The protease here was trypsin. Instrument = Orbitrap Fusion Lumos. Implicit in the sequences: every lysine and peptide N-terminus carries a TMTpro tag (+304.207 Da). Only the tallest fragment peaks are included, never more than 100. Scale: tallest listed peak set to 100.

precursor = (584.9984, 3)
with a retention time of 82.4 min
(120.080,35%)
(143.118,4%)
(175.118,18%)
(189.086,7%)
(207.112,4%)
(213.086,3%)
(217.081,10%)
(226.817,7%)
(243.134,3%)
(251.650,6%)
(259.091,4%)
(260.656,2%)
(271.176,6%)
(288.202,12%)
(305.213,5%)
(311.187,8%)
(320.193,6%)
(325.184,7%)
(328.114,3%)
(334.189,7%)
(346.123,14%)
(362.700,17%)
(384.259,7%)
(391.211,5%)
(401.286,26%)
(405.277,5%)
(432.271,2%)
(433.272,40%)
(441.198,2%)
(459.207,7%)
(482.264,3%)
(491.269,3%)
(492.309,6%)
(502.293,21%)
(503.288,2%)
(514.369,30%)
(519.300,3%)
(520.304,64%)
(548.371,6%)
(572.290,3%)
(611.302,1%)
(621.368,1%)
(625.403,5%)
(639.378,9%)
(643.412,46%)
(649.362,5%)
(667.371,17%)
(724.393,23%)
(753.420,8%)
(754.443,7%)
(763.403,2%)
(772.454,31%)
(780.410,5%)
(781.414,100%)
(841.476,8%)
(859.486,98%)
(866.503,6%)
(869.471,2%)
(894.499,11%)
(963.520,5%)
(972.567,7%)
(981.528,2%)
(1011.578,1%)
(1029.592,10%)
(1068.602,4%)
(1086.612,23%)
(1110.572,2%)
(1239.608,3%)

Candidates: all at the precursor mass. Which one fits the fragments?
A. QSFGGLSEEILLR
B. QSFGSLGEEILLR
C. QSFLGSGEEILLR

QSFGGLSEEILLR, option A. How many b and y ions match? 19 for A, 15 for B and 13 for C.

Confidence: very high, 99%
Ion assignments:
120.080	imm(F)
175.118	y1
189.086	int SE-CO
217.081	int SE
243.134	int EI
259.091	int EE
271.176	y2-NH3
288.202	y2
305.213	intact tag
328.114	int SEE-H2O
346.123	int SEE
384.259	y3-NH3
401.286	y3
405.277	a1
433.272	b1
459.207	int LSEE
492.309	a2
502.293	b2-H2O
514.369	y4
520.304	b2
625.403	y5-H2O
639.378	a3
643.412	y5
649.362	b3-H2O
667.371	b3
724.393	b4
753.420	a5
754.443	y6-H2O
763.403	b5-H2O
772.454	y6
781.414	b5
841.476	y7-H2O
859.486	y7
866.503	a6
894.499	b6
963.520	b7-H2O
972.567	y8
981.528	b7
1011.578	y9-H2O
1029.592	y9
1068.602	y10-H2O
1086.612	y10
1110.572	b8
1239.608	b9